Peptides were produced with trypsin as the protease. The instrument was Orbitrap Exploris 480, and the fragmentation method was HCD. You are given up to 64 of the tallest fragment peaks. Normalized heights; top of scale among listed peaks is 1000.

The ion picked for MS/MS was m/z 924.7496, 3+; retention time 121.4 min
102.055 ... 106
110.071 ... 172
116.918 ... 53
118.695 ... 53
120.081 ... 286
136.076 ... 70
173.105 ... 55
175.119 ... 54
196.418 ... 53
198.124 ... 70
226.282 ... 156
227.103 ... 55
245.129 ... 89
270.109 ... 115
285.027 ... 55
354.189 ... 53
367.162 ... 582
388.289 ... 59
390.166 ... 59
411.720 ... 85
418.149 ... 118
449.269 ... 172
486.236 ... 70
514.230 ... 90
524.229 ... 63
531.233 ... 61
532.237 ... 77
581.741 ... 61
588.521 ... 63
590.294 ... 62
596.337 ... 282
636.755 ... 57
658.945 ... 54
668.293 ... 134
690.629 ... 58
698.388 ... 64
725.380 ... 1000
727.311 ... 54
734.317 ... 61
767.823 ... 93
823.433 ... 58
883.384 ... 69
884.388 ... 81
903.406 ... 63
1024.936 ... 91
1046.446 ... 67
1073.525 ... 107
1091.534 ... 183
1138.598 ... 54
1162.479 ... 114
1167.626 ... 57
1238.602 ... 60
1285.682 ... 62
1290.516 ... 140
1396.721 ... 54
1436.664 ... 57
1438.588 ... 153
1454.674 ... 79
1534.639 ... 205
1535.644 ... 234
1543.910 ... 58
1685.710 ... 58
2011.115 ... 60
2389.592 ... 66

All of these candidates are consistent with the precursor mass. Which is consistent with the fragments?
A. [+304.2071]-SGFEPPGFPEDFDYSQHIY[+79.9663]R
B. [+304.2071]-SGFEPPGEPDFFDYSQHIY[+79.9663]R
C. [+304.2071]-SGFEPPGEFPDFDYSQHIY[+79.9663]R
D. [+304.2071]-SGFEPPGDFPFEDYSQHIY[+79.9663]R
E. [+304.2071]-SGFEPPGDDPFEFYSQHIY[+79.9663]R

Answer: D
How many b and y ions does each candidate match? 10 for A, 10 for B, 10 for C, 15 for D and 11 for E.

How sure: secure
Ion assignments: 175.119: y1; 418.149: y2; 531.233: y3; 668.293: y4; 883.384: y6; 1046.446: y7; 1290.516: y9; 1534.639: y11; 767.823: y11++; 1162.479: y18++; 449.269: b2; 596.337: b3; 725.380: b4; 1091.534: b8; 1238.602: b9; 390.166: y5-NH3++; 636.755: y9-H2O++; 1073.525: b8-H2O; 227.103: int. EP; 245.129: int. FP; 270.109: int. PGD; 367.162: int. PPGD; 514.230: int. PPGDF; 102.055: imm(E); 110.071: imm(H); 120.081: imm(F); 136.076: imm(Y); 1535.644: y11 iso1